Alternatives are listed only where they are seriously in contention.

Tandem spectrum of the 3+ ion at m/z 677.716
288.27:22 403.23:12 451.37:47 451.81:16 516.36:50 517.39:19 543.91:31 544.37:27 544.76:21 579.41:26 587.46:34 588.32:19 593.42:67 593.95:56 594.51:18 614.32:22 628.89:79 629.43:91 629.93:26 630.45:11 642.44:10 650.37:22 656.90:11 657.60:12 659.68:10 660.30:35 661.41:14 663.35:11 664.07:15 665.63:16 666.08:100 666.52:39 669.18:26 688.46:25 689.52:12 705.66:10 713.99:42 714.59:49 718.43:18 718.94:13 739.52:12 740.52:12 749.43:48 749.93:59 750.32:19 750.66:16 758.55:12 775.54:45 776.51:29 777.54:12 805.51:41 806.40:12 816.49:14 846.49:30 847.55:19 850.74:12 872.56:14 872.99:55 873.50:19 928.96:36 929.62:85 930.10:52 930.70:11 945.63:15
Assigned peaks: 288.27 is y_2 +IR | 516.36 is y_4 +DL | 587.46 is y_5 +A | 688.46 is y_6 +T | 775.54 is y_7 +S | 846.49 is y_8 +A | 945.63 is y_9 +V | 805.51 is b_5 | 543.91 is b_8(2+) +PLA | 593.42 is b_9(2+) +V | 628.89 is b_10(2+) +A | 872.56 is b_15(2+) | 928.96 is b_16(2+) +I | 713.99 is b_12-H2O(2+) | 749.43 is b_13-H2O(2+) | 758.55 is b_13(2+) or y_7-NH3 | 517.39 is y_4 iso1 | 689.52 is y_6 iso1 | 806.40 is b_5 iso1 | 847.55 is y_8 iso1
Best hit: (tmtpro)-SGNELPLAVASTADLIR (prob. 0.90)
Modifications: a TMTpro tag on the N-terminus
Formula: C82[13C]7H152N22[15N]2O29
Calculated mass: 2030.1333 Da
Intensity explained: 35%
Bonds covered: 9 of 16
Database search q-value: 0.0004
Protein: Ribosomal biogenesis protein LAS1L (LAS1L, Q9Y4W2)
Residues: 80-96
Measured neutral mass: 2030.126 Da
Order taken from the database: S1-L5, P6-A8, D14-L15

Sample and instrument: organism=Homo sapiens. Experimental condition: material: cultured cells; extract: OOPS interface (RNA-bound proteins); mixed conditions: mesothelioma patient-derived cell lines 7T, 8T, 13T and healthy primary control cells. Proteolytic enzyme: trypsin. Instrument: Orbitrap Fusion Lumos; fragmentation: CID. Fragment m/z values are accurate only to about 0.5.